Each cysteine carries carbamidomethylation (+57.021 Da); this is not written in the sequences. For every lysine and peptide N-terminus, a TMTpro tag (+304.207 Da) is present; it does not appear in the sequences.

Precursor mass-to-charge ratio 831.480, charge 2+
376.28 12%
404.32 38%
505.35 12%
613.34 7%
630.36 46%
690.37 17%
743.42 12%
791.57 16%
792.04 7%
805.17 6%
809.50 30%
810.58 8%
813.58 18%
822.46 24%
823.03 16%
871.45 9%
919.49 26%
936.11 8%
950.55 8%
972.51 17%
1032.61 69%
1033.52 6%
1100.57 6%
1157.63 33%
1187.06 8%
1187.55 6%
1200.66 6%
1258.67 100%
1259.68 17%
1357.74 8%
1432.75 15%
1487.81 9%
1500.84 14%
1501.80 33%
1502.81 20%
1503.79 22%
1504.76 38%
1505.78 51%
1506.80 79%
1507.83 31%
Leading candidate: VTGQTQLPASTVR
Certainty: 0.99
Next best: none
Modifications: only the fixed ones; Molecular formula: C65[13C]7H125N19[15N]2O23; From protein: Peptidase S8/S53 domain-containing protein (KY5_3092, A0A291Q8I4); Organism: Streptomyces formicae; Order not shown by the fragments: P8-A9, S10-V12
Marked peaks:
376.28	a1
404.32	b1
505.35	b2
613.34	y6-NH3
630.36	y6
690.37	b4
743.42	y7
791.57	b5
822.46	precursor-H2O^2
871.45	y8
919.49	b6
972.51	y9
1032.61	b7
1033.52	b7 iso1
1100.57	y10
1157.63	y11
1200.66	b9
1258.67	y12
1259.68	y12 iso1
1487.81	b12

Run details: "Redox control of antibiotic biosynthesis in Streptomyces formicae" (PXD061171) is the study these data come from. Organism of origin: Streptomyces formicae. Recorded for this sample: material: whole-cell biomass; medium: SFM agar; time: 5 days growth. The protease here was trypsin. The mass spectrometer used was Orbitrap Eclipse, with CID as the fragmentation method. Fragment m/z values are accurate only to about 0.5.